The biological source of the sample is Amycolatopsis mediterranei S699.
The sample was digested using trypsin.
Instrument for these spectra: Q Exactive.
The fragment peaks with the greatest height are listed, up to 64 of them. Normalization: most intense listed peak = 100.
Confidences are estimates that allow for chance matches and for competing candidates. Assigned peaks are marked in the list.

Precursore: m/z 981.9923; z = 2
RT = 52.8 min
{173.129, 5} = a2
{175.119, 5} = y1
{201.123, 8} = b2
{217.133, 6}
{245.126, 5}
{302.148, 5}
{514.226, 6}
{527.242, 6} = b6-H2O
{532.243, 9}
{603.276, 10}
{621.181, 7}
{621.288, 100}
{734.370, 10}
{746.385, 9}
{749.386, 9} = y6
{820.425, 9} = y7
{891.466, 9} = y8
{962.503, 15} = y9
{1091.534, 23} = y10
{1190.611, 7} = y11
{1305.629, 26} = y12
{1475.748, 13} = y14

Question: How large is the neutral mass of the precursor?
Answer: A neutral mass of 1961.970 Da follows from (m/z − 1.00728) × 2.

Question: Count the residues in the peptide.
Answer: 19 residues long.

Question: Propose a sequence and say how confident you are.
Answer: SLTDAGLDVEAAAGQLEFR [0.99]

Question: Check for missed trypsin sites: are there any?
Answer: None present.

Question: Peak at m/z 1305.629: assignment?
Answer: The m/z 1305.629 peak is y12, meaning the last 12 residues (DVEAAAGQLEFR), charge 1+.

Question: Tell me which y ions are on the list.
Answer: y1, y6, y7, y8, y9, y10, y11, y12 and y14.

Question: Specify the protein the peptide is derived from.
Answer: Methylmalonyl-CoA mutase (RAM_04655, A0A9R0NRP3), residues 244 to 262.